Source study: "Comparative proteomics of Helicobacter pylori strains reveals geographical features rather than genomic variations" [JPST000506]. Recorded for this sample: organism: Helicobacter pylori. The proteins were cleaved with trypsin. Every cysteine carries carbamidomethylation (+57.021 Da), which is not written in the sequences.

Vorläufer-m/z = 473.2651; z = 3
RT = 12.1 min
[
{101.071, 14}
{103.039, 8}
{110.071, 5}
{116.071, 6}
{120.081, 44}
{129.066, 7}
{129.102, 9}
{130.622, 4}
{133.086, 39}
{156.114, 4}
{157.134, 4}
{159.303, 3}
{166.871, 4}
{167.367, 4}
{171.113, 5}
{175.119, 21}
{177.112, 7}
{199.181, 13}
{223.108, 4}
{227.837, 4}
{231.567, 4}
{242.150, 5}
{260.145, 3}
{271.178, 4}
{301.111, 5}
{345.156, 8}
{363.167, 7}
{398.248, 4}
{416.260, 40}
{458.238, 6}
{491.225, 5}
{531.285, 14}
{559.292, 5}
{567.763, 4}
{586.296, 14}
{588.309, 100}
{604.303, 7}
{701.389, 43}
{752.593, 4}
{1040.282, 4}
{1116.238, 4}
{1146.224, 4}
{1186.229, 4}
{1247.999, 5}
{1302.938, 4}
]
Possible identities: {"QSFAGIIIGDQIR": "secure"}
PTMs: none; Molecular formula: C63H104N18O19; Precursor mass error: +0.7 ppm; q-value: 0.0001; Protein match: Cytotoxin-associated protein A (cagA, F8WLR5); Location: 167-179; Measured neutral mass: 1416.773 Da; Order taken from the database: Q1-F3, A4-G5, Q11-I12
Annotation:
  588.309 y5
  120.081 imm. F
  701.389 y6
  416.260 y3
  175.119 y1
  531.285 y4
  101.071 a1
  586.296 b6-H2O
  345.156 b3-H2O
  363.167 b3
  129.066 internal AG
  604.303 b6
  242.150 internal QI
  301.111 internal GDQ
  491.225 b5
  171.113 internal GI
  398.248 y3-H2O
  271.178 y2-NH3